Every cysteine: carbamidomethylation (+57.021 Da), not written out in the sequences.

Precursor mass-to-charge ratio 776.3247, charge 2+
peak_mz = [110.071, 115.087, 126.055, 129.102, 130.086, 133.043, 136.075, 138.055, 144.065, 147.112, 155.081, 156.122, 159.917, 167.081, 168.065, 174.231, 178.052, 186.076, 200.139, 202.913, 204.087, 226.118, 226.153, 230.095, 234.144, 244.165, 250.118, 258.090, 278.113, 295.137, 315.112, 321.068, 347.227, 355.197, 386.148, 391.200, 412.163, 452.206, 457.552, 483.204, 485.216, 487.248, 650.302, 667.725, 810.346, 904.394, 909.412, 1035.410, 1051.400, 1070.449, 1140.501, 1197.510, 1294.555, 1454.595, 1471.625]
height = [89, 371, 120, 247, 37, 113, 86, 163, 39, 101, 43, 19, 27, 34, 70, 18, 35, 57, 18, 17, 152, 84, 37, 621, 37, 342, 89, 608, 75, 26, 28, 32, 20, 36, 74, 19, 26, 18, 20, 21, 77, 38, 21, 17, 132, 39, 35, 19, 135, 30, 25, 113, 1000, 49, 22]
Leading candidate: PCPGACVCYNEPK (very strong, 99%)
Modifications: only the fixed ones | Formula: C64H98N18O21S3 | Calculated mass: 1550.6316 Da | Explained intensity: 71% | Source protein: Reticulon-4 receptor (RTN4R, Q9BZR6) | Position in protein: 26-38 | Order not shown by the fragments: N10-E11
Annotated peaks:
  129.10 y_1-H2O
  130.09 y_1-NH3
  133.04 immonium C(cam)
  136.08 immonium Y
  147.11 y_1
  155.08 PG internal
  226.12 PGA internal
  226.15 y_2-H2O
  230.10 a_2
  244.17 y_2
  250.12 YN-CO internal
  258.09 b_2
  278.11 YN internal
  315.11 CPG internal
  355.20 y_3-H2O
  386.15 CPGA internal
  412.16 b_4
  483.20 b_5
  485.22 PGACV internal
  487.25 y_4
  650.30 y_5
  810.35 y_6
  909.41 y_7
  1140.50 y_9
  1197.51 y_10
  1294.56 y_11
  1454.60 y_12

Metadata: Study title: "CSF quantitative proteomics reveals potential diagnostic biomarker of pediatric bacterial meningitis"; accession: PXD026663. Derived from Homo sapiens. Recorded for this sample: material: cerebrospinal fluid. Cleaved with trypsin. Instrument: Q Exactive. Charge deconvolution was applied to those fragments whose charge was readable.